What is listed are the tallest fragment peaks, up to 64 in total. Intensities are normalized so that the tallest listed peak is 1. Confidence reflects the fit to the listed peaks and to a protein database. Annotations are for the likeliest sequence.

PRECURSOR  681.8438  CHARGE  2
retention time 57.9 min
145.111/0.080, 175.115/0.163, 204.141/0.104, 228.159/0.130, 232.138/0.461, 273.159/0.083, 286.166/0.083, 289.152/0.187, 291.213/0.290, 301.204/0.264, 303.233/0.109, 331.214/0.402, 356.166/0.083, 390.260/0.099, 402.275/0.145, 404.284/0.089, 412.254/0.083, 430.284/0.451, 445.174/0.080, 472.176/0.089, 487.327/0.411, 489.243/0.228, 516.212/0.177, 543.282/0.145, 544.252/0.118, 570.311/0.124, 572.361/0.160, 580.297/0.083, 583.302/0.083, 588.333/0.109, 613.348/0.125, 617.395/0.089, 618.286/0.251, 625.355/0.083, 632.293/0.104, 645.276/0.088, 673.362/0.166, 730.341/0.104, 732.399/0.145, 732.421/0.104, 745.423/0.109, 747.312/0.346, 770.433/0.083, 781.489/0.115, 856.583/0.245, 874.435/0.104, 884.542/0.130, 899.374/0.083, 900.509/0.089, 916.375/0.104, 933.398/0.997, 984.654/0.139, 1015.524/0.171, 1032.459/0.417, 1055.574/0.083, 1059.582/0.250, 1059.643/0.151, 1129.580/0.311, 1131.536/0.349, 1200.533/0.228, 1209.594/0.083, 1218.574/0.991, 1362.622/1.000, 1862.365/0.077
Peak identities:
ion	m/z
y1	175.115
a1	204.141
b1	232.138
b2	331.214
a3	402.275
b3	430.284
y4	489.243
y5	618.286
y6	747.312
b6	874.435
y7-17	916.375
y7	933.398
y8	1032.459
y9	1131.536
Possible sequences:
#1 [iTRAQ4plex]-SVVWEEAENR | very high
PTMs: an iTRAQ 4-plex tag on the N-terminus; Molecular formula: C56[13C]3H91N16[15N]O20; Precursor mass error: +2.4 ppm; Bond coverage: 7 of 9; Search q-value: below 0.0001; Order not fixed by the main ion series: A7-N9

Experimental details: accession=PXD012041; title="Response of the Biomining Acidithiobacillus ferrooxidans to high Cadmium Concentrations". The sample comes from Acidithiobacillus ferrooxidans ATCC 53993. Sample conditions: strain: ATCC 53993; material: cells; itraq mix: control (114), adapted to 100 mM CdSO4 (115), 60 min shock in 75 mM CdSO4 (116). The proteins were cleaved with trypsin. Acquired on TripleTOF 5600.